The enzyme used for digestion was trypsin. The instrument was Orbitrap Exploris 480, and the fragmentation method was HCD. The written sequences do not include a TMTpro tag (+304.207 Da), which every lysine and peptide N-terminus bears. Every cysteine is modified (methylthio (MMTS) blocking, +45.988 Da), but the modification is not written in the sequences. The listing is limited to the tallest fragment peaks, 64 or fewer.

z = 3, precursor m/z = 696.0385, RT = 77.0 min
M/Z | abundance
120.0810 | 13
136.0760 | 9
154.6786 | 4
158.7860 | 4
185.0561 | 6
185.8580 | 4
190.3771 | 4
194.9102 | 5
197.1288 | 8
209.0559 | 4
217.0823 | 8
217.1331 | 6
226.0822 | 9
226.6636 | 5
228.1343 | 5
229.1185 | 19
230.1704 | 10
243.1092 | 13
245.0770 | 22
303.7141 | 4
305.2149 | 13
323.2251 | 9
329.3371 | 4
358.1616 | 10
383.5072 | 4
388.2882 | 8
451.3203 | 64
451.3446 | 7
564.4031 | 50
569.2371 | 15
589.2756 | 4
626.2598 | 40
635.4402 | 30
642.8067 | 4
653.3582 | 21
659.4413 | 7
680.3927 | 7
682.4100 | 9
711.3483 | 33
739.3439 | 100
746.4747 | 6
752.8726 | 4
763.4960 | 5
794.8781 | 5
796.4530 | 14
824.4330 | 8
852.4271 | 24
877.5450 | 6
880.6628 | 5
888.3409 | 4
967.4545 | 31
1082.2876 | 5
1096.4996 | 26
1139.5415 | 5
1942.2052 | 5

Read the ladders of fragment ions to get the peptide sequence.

The 3+ precursor ion, m/z 696.0385, has neutral mass 2085.094 Da.

y series | from C-terminus | start H2O + H+ (19.018):
y1 451.3203: +432.3025 = K(+304.21)
y2 564.4031: +113.0828 = L/I
y3 635.4402: +71.0371 = A
y4 763.4960: +128.0558 = Q
y5 877.5450: +114.0490 = N
The gap from the last y ion to the whole peptide (MH+) is 1208.56, which corresponds to a gap, not read here

b series from the N-terminal end, starting value H+ (1.007):
b2 569.2371: +568.2298 = a gap (could be C(+45.99) + D, after taking off the terminal +304.21, in either order)
b3 626.2598: +57.0227 = G
b4 739.3439: +113.0841 = L/I
b5 852.4271: +113.0832 = L/I
b6 967.4545: +115.0274 = D
b7 1096.4996: +129.0451 = E

From b 1096.4996, y 877.5450 and the neutral mass: 113.06 = L/I

Reading, N- to C-terminus: (568.2298 Da)GLLDELNQALK (unresolved stretches are given as masses). L stands for leucine or isoleucine, which have the same mass.

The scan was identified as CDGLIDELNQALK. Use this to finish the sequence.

(tmtpro)-C(mmts)D weighs 568.231, for the gap of 568.2298.
The peptide's calculated mass is 2085.110 Da.

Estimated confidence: confident, 99%
Ion assignments:
y1: 451.3203
y2: 564.4031
y3: 635.4402
y4: 763.4960
y5: 877.5450
b2: 569.2371
b3: 626.2598
b4: 739.3439
b5: 852.4271
b6: 967.4545
b7: 1096.4996
y4-NH3: 746.4747
a4: 711.3483
a5: 824.4330
internal DE-CO: 217.0823
internal LN: 228.1343
internal ID: 229.1185
internal NQ: 243.1092
internal DE: 245.0770
internal IDE: 358.1616
cleaved tag: 305.2149